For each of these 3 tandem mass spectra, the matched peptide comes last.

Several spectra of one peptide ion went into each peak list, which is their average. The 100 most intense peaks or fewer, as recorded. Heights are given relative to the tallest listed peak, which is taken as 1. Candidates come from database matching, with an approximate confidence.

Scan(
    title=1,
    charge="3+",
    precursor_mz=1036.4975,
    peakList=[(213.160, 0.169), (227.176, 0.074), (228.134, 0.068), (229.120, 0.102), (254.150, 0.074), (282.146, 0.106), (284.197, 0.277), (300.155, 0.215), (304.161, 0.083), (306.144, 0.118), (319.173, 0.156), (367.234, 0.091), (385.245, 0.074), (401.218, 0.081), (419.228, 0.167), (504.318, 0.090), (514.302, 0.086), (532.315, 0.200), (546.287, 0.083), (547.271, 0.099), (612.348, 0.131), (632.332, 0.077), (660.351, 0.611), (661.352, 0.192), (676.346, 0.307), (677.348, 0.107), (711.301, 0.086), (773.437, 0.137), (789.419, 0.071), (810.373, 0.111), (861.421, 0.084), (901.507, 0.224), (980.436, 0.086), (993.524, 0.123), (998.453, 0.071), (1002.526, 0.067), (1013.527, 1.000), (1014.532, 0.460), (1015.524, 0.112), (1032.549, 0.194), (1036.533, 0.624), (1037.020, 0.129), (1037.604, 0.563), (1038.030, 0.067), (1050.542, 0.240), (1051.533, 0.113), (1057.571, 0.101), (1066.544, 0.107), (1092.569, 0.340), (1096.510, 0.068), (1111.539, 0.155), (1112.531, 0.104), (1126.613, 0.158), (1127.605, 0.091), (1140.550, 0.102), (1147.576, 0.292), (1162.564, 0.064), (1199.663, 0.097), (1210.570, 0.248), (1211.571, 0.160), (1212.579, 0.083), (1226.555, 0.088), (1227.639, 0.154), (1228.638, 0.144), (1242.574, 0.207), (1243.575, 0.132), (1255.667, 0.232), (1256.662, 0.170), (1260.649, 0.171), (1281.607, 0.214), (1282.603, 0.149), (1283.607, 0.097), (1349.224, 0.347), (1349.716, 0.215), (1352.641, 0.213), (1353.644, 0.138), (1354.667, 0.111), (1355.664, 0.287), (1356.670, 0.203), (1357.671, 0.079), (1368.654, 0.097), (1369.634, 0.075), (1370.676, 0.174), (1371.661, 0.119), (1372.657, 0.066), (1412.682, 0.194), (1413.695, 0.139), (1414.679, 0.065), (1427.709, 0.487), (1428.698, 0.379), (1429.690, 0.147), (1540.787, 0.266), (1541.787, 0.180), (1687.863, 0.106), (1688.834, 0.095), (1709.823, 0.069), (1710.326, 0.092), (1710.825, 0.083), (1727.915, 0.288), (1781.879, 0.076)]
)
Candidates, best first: {"HSTGGVGDVTSLMLGPM(ox)VAAC(cam)GGYIPMISGR": "99%"}
Calculated monoisotopic mass: 3106.4708 Da | Bonds covered: 15 of 30
Ion assignments: {"319.173": "y3", "660.351": "y6", "773.437": "y7", "993.524": "y9", "1050.542": "y10", "1210.570": "y11", "1281.607": "y12", "1352.641": "y13", "711.301": "b8", "810.373": "b9", "998.453": "b11", "1111.539": "b12", "1242.574": "b13", "1355.664": "b14", "1412.682": "b15", "1688.834": "y17-CH4SO", "1140.550": "y22-H2O²⁺", "1354.667": "y27-NH3²⁺", "980.436": "b11-H2O", "547.271": "b12-H2O²⁺", "661.352": "y6 iso1", "1051.533": "y10 iso1", "1112.531": "b12 iso1", "1211.571": "y11 iso1", "1212.579": "y11 iso2", "1243.575": "b13 iso1", "1282.603": "y12 iso1", "1283.607": "y12 iso2", "1353.644": "y13 iso1", "1356.670": "b14 iso1", "1357.671": "b14 iso2", "1413.695": "b15 iso1", "1414.679": "b15 iso2"}

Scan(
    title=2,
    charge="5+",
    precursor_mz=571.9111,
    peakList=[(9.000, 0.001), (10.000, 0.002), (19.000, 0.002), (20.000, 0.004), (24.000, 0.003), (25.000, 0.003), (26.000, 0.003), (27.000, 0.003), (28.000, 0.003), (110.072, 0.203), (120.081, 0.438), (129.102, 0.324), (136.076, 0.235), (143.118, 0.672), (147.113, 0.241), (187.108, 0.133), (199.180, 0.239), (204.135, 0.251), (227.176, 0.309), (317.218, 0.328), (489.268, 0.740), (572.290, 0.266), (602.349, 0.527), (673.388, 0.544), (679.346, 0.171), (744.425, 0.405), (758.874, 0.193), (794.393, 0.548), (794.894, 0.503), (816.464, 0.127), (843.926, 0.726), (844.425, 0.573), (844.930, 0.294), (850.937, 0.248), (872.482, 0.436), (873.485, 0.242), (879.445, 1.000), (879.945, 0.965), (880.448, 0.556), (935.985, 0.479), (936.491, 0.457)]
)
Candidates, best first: {"GLLAHSDGDVALHALTDALLGAAALGDIGK": "90%"}
Calculated monoisotopic mass: 2854.5189 Da | Bonds covered: 12 of 29
Ion assignments: {"147.113": "y1", "204.135": "y2", "317.218": "y3", "489.268": "y5", "602.349": "y6", "673.388": "y7", "744.425": "y8", "872.482": "y10", "679.346": "b14²⁺", "843.926": "b17²⁺", "879.445": "b18²⁺", "935.985": "b19²⁺", "129.102": "y1-H2O", "187.108": "y2-NH3", "143.118": "a2", "199.180": "LL-CO internal", "227.176": "LL internal", "110.072": "Imm-H", "844.425": "b17²⁺ iso1", "844.930": "b17²⁺ iso2", "873.485": "y10 iso1", "879.945": "b18²⁺ iso1", "880.448": "b18²⁺ iso2", "936.491": "b19²⁺ iso1"}

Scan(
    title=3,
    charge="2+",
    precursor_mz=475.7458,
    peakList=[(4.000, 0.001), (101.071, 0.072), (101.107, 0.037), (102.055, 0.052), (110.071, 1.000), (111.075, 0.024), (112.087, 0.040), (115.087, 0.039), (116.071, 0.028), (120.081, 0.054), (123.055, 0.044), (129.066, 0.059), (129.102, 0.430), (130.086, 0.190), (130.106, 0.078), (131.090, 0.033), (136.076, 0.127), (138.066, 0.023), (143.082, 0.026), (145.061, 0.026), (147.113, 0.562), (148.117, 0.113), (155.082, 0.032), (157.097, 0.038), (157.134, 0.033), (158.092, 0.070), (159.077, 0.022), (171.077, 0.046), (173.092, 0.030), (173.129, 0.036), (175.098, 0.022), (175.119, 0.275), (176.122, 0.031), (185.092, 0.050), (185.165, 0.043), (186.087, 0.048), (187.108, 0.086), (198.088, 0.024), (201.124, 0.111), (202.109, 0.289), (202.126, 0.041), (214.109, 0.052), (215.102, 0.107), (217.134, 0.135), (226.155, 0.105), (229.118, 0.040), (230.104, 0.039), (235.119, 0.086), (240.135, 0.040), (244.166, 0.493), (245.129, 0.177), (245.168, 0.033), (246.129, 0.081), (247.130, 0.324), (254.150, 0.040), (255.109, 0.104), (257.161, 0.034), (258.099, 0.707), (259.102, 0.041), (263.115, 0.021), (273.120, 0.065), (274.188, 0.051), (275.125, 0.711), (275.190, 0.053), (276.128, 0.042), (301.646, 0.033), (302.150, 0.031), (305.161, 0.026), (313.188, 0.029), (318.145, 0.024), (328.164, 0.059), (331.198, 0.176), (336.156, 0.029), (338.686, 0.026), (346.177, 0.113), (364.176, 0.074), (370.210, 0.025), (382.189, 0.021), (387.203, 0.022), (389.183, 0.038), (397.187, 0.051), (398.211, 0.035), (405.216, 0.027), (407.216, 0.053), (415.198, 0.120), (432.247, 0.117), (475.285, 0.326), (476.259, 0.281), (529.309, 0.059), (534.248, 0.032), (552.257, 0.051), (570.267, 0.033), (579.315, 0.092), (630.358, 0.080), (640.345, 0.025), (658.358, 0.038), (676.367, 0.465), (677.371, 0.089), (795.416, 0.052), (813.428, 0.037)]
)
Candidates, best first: {"HHPFTSPK": "99%"}
Calculated monoisotopic mass: 949.4770 Da | Bonds covered: 7 of 7
Ion assignments: {"147.113": "y1", "244.166": "y2", "331.198": "y3", "432.247": "y4", "579.315": "y5", "676.367": "y6", "338.686": "y6²⁺", "813.428": "y7", "407.216": "y7²⁺", "275.125": "b2", "129.102": "y1-H2O", "130.086": "y1-NH3", "226.155": "y2-H2O", "313.188": "y3-H2O", "658.358": "y6-H2O", "795.416": "y7-H2O", "398.211": "y7-H2O²⁺", "301.646": "b5-H2O²⁺", "247.130": "a2", "157.097": "SP-CO internal", "185.092": "SP internal", "217.134": "PF-CO internal", "235.119": "HP internal", "245.129": "PF internal", "318.145": "FTS-H2O internal", "328.164": "PFT-H2O internal", "336.156": "FTS internal", "346.177": "PFT internal", "382.189": "HPF internal", "101.107": "Imm-K", "110.071": "Imm-H", "120.081": "Imm-F", "111.075": "Imm-H iso1", "130.106": "y1-H2O iso1", "131.090": "y1-NH3 iso1", "148.117": "y1 iso1", "245.168": "y2 iso1", "276.128": "b2 iso1", "677.371": "y6 iso1"}

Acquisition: Derived from Escherichia coli. Method used for fragmentation: HCD.